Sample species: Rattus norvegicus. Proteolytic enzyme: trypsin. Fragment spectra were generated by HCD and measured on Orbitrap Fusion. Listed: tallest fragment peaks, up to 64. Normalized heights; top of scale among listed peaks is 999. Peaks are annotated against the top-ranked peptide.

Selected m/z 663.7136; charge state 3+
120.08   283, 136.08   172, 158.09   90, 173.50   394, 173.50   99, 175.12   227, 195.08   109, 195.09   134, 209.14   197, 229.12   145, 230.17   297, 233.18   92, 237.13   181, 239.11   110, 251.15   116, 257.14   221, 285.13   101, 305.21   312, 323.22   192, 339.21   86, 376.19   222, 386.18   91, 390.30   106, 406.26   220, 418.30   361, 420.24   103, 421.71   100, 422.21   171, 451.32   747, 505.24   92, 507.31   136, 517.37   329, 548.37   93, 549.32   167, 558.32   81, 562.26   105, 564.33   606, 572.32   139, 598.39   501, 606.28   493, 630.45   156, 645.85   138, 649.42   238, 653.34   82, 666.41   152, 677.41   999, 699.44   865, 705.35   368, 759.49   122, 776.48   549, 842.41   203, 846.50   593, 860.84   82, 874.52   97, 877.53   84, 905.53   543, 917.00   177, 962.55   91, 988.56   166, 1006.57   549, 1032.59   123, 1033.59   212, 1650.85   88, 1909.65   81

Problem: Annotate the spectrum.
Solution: 120.08 [immonium F], 229.12 [internal VE], 239.11 [internal TH], 257.14 [internal HF-28], 285.13 [internal HF], 305.21 [whole tag], 386.18 [internal THF], 406.26 [b1], 451.32 [y1], 507.31 [b2], 564.33 [b3], 572.32 [b8(2+)], 598.39 [y2], 645.85 [b9(2+)], 649.42 [a4], 677.41 [b4], 699.44 [y3], 776.48 [b5], 846.50 [y4], 877.53 [a6], 905.53 [b6], 988.56 [b7-18], 1006.57 [b7]

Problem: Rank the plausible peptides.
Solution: [TMTpro]-TTGIVETHFTFK[TMTpro]
ID confidence: 99%

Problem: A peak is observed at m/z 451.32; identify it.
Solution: m/z 451.32 is assigned as y1, that is, the last residue (K), charge 1+.